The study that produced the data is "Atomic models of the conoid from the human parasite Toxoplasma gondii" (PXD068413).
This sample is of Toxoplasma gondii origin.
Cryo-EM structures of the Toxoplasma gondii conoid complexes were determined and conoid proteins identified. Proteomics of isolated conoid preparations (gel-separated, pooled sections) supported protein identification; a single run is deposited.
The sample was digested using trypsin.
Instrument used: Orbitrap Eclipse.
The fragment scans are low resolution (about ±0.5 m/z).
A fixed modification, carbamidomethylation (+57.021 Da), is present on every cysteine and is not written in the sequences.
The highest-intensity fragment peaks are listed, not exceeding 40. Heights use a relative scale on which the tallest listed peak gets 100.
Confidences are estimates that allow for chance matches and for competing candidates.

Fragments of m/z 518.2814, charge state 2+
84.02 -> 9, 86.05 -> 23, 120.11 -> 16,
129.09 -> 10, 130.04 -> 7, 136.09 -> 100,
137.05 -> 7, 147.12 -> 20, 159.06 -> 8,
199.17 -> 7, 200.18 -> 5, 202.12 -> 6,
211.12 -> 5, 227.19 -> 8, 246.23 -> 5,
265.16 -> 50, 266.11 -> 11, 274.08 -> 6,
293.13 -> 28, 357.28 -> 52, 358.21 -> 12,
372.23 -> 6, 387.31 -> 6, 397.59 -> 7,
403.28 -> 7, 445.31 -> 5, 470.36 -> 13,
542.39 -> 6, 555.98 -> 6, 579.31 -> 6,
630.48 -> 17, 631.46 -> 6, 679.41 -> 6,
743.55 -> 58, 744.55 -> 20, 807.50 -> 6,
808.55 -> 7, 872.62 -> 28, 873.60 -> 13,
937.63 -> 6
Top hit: YELCLPLK, high
Modified residues: only the fixed ones; Chemical formula: C48H78N10O13S; Calculated monoisotopic mass: 1034.5471 Da; Precursor error: +1.2 ppm; Matched intensity: 58%; Taxon: Toxoplasma gondii; Precursor neutral mass: 1034.548 Da; Stretches of unproven order: P6-L7
Identified fragments: y1 = 147.12 | y3 = 357.28 | y4 = 470.36 | y5 = 630.48 | y6 = 743.55 | y6 2+ = 372.23 | y7 = 872.62 | b2 = 293.13 | b5 = 679.41 | y1-H2O = 129.09 | a2 = 265.16 | immonium L/I = 86.05 | y3 iso1 = 358.21 | y5 iso1 = 631.46 | y6 iso1 = 744.55 | y7 iso1 = 873.60